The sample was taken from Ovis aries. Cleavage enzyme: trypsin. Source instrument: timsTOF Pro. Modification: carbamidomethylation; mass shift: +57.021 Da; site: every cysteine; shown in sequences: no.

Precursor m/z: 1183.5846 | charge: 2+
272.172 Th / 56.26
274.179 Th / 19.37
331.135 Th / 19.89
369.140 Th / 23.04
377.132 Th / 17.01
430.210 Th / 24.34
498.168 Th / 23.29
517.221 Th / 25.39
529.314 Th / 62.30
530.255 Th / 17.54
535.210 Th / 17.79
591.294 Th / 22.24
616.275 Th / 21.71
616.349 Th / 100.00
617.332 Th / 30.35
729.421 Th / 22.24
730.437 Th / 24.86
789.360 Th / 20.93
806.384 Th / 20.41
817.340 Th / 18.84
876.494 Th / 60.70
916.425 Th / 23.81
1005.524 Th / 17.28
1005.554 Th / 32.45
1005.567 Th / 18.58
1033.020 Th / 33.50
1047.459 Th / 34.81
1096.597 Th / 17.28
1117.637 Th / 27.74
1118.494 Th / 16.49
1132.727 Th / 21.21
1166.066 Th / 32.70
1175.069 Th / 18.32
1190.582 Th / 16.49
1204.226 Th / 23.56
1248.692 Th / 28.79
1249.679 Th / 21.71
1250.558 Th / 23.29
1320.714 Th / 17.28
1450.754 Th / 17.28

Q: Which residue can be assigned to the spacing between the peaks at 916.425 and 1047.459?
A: The interval measures 131.034 and matches methionine (M), residue mass 131.040.

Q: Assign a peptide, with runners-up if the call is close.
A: VAMQDATAQMAMLQFISSGLPR (confidence 99%)

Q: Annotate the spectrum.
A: y2+ (272.172) | y5+ (529.314) | y6+ (616.349) | y7+ (729.421) | y8+ (876.494) | y10+ (1117.637) | y11+ (1248.692) | y13+ (1450.754) | y19++ (1033.020) | b4+ (430.210) | b6+ (616.275) | b9+ (916.425) | b10+ (1047.459) | b11+ (1118.494) | prec-NH3++ (1175.069)